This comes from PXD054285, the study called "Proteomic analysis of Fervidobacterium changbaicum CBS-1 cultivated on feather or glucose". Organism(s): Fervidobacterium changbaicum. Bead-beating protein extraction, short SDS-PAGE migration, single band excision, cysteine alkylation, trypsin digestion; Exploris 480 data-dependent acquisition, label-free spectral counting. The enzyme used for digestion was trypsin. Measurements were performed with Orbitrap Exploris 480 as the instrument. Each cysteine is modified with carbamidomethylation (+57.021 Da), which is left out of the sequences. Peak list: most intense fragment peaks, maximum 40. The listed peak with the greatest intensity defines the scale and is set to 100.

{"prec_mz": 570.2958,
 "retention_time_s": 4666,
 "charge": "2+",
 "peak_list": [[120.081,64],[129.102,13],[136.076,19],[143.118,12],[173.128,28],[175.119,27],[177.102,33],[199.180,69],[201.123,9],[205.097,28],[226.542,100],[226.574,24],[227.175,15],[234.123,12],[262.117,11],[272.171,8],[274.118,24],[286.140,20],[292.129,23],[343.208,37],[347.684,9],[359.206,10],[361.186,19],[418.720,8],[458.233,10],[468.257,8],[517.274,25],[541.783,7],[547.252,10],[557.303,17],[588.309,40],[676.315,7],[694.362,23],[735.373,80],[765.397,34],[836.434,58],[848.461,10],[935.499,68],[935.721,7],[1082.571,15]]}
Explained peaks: 120.081 -> immonium F | 173.128 -> internal-SI-CO | 175.119 -> y1 | 177.102 -> a2 | 201.123 -> internal-SI | 205.097 -> b2 | 274.118 -> b3-H2O | 286.140 -> y6-NH3++ | 292.129 -> b3 | 361.186 -> y3 | 468.257 -> y9++ | 517.274 -> y5 | 541.783 -> y10++ | 588.309 -> y6 | 735.373 -> y7 | 836.434 -> b9 | 848.461 -> y8 | 935.499 -> y9 | 1082.571 -> y10
Best candidate: GFSIFAGVGER - 99%
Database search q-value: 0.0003 | Observed mass: 1138.577 Da | Termini: one end was not made by the enzyme